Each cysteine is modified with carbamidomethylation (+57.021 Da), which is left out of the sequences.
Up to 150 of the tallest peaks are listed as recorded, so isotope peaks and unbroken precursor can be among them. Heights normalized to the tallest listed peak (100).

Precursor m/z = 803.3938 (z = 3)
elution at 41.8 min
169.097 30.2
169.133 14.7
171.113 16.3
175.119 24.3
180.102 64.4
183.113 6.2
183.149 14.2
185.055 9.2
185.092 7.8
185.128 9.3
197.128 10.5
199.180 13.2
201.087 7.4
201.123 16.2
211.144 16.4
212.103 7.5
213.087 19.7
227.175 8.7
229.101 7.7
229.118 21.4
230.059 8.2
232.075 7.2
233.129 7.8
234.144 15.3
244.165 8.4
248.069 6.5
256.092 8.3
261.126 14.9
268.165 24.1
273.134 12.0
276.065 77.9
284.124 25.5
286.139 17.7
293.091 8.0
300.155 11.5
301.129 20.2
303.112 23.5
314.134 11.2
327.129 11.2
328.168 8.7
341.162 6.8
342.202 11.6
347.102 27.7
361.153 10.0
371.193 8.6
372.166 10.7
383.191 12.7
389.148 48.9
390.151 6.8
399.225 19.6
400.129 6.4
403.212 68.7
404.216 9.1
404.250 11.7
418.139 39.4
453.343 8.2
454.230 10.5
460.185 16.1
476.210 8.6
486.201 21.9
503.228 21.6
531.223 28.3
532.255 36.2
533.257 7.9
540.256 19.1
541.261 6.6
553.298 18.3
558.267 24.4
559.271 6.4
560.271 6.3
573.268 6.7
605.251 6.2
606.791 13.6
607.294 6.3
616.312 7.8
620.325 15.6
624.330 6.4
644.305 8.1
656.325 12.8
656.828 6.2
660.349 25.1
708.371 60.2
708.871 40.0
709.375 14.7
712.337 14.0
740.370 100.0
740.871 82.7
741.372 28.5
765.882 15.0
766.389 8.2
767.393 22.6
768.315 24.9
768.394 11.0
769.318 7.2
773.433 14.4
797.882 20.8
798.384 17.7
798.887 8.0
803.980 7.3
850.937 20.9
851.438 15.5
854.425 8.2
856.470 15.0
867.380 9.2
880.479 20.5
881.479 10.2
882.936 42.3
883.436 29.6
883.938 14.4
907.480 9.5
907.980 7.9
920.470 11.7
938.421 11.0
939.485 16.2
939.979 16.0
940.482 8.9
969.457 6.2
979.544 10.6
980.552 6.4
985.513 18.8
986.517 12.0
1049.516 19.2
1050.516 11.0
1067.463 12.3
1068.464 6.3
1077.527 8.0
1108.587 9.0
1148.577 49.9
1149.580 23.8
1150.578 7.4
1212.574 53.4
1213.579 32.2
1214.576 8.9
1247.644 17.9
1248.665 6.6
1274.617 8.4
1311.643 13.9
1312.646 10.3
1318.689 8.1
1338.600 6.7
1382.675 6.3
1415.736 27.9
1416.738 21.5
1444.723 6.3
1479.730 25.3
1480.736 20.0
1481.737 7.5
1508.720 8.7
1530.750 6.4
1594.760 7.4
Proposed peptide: AACDLLGLDPAVYEM[Oxidation]LKEPMR [confident, 99%]
Monoisotopic mass: 2407.1586 Da | Explained intensity: 62% | Bonds covered: 17 of 20 | Protein match: Glutamate dehydrogenase (COPRO5265_0158, B5Y6Y1) | Protein's organism: Coprothermobacter proteolyticus | Order taken from the database: A1-C3, P19-M20
Identified fragments: y1 175.119 | int. PAV 268.165 | int. DPA 284.124 | int. GLD 286.139 | b3 303.112 | int. DLL 342.202 | int. ACD 347.102 | int. GLDP 383.191 | int. CDL 389.148 | int. CDL 13C 390.151 | int. DLLG 399.225 | b4-18 400.129 | y3 403.212 | y3 13C 404.216 | b4 418.139 | int. ACDL 460.185 | a5 503.228 | b5 531.223 | y4 532.255 | y4 13C 533.257 | int. PAVYE 560.271 | y9^2 606.791 | y9^2 13C 607.294 | a6 616.312 | y10-64^2 624.330 | b6 644.305 | y10^2 656.325 | y10^2 13C 656.828 | y5 660.349 | y12-64^2 708.371 | y12-64^2 13C 708.871 | y12-64^2 13C2 709.375 | y12^2 740.370 | y12^2 13C 740.871 | y12^2 13C2 741.372 | y13-64^2 765.882 | y13-64^2 13C 766.389 | y6 773.433 | y13^2 797.882 | y13^2 13C 798.384 | y13^2 13C2 798.887 | y15-64^2 850.937 | y15-64^2 13C 851.438 | y14^2 854.425 | y7-64 856.470 | y15^2 882.936 | y15^2 13C 883.436 | y15^2 13C2 883.938 | y16-64^2 907.480 | y16-64^2 13C 907.980 | y7 920.470 | y16^2 939.485 | y16^2 13C 939.979 | y16^2 13C2 940.482 | y8-64 985.513 | y8-64 13C 986.517 | y8 1049.516 | y8 13C 1050.516 | y9-64 1148.577 | y9-64 13C 1149.580 | y9-64 13C2 1150.578 | y9 1212.574 | y9 13C 1213.579 | y9 13C2 1214.576 | y10-64 1247.644 | y10 1311.643 | y10 13C 1312.646 | y11-64 1318.689 | y11 1382.675 | y12-64 1415.736 | y12-64 13C 1416.738 | y12 1479.730 | y12 13C 1480.736 | y12 13C2 1481.737 | y13 1594.760

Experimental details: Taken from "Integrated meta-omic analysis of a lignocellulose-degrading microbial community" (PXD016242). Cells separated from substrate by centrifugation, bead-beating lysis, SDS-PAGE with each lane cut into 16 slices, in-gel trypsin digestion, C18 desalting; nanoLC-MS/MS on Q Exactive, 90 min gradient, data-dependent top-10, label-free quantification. Conditions of this sample: organism: SEM1b microbial consortium (Ruminiclostridium thermocellum, Coprothermobacter proteolyticus, Methanothermobacter thermautotrophicus and others); material: cells from culture; medium: spruce cellulose medium; time: 13 h. Digestion protease: trypsin. Peptides were fragmented with HCD and the spectra were recorded on Q Exactive.